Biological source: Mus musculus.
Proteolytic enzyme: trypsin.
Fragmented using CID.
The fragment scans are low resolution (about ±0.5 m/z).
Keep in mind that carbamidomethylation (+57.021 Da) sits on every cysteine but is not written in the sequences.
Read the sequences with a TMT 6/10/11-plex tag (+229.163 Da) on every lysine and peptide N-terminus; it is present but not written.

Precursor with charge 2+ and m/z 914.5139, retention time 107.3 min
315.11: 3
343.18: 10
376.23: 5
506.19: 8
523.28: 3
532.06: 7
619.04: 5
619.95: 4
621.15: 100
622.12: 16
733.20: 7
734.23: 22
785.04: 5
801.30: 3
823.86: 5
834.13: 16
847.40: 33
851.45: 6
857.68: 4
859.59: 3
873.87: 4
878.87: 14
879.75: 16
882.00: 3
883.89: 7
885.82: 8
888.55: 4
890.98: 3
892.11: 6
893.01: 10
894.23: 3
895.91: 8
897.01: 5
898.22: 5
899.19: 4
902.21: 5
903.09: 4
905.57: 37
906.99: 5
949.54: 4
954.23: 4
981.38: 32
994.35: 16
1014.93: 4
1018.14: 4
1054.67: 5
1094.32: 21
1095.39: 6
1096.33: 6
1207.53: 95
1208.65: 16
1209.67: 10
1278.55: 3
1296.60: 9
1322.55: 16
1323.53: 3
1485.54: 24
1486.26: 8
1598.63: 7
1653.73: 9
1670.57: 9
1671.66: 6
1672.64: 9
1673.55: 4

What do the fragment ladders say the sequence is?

A neutral mass of 1827.013 Da follows from the precursor at m/z 914.5139 with charge 2+.

y ions read from the C-terminal end; the starting point is water plus a proton (19.018):
y(n) 532.06: +513.04 = possibly K(+229.16) + R (order not shown)
y(n) 733.20: +201.14 = possibly N + S (order not shown)
y(n) 834.13: +100.93 = T
y(n) 981.38: +147.25 = F
y(n) 1094.32: +112.94 = L/I
y(n) 1207.53: +113.21 = L/I
y(n) 1322.55: +115.02 = D
y(n) 1485.54: +162.99 = Y
From the last y ion to the intact peptide (MH+): 342.48 = L/I with the terminal +229.16

Here is the b series, read from the N-terminus and starting from a proton (1.007):
b1 343.18: +342.17 = L/I with the terminal +229.16
b2 506.19: +163.01 = Y
b3 621.15: +114.96 = D
b4 734.23: +113.08 = L/I
b5 847.40: +113.17 = L/I
b6 994.35: +146.95 = F
b(n) 1296.60: +302.25 = residues not identified by this step
b(n) 1653.73: +357.13 = tentatively K(+229.16)
Last b -> MH+ - H2O (whole peptide): 156.28 = R

These steps get as far as LYDLLFT(201.14 Da)(357.13 Da)R, leaving the gaps open. L = Leu or Ile.

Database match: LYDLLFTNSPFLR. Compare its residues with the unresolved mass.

201.14 = NS (calculated 201.075)
357.13 = PFL (calculated 357.205)
Whole peptide: calculated 1827.013 Da, measured 1827.013.

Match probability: 99%
Peak assignments:
315.11: a1+
343.18: b1+
506.19: b2+
532.06: y4+
621.15: b3+
622.12: b3+ iso1
733.20: y6+
734.23: b4+
834.13: y7+
847.40: b5+
905.57: precursor-H2O++
981.38: y8+
994.35: b6+
1094.32: y9+
1207.53: y10+
1208.65: y10+ iso1
1278.55: b9-H2O+
1296.60: b9+
1322.55: y11+
1323.53: y11+ iso1
1485.54: y12+
1653.73: b12+